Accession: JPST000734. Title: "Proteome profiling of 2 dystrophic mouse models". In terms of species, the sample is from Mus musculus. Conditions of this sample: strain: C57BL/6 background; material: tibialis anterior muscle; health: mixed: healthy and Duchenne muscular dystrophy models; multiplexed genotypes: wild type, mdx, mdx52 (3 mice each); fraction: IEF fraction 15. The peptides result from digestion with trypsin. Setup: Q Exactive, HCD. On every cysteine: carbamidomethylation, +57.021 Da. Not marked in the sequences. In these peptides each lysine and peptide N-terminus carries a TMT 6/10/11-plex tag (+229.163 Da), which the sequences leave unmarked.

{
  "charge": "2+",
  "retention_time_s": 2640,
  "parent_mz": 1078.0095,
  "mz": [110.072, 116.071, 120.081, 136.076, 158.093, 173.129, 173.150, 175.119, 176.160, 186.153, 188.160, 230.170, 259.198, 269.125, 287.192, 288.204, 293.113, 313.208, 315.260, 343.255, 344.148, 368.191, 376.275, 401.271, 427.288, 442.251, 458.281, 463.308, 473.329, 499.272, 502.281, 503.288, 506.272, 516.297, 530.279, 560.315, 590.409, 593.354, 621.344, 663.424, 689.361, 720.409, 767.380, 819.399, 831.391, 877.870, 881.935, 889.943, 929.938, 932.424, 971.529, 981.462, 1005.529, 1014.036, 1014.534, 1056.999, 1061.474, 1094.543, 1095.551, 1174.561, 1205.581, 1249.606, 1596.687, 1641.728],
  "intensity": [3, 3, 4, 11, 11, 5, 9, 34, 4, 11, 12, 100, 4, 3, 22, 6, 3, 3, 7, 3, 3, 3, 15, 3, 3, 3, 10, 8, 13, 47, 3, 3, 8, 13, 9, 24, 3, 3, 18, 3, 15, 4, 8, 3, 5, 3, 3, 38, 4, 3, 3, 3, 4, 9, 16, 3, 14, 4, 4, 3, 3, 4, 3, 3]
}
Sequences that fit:
- GPDW(diox)NTELYEEGGATVR (90%)
Explained intensity: 51% | Backbone bonds with an ion: 10 of 16 | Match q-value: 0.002 | Precursor neutral mass: 2154.004 Da
Fragment annotation:
| m/z | ion |
|---|---|
| 230.17 | tag ion |
| 499.27 | b3 |
| 175.12 | y1 |
| 560.32 | y6 |
| 287.19 | b1 |
| 689.36 | y7 |
| 1061.47 | b7 |
| 136.08 | imm Y |
| 158.09 | y1-17 |
| 831.39 | b5 |
| 1095.55 | y10 13C |
| 1094.54 | y10 |
| 259.20 | a1 |
| 877.87 | y15-17^2+ |
| 981.46 | y9 |
| 503.29 | y5 |
| 1174.56 | b8 |
| 932.42 | b6 |
| 1205.58 | y11-18 |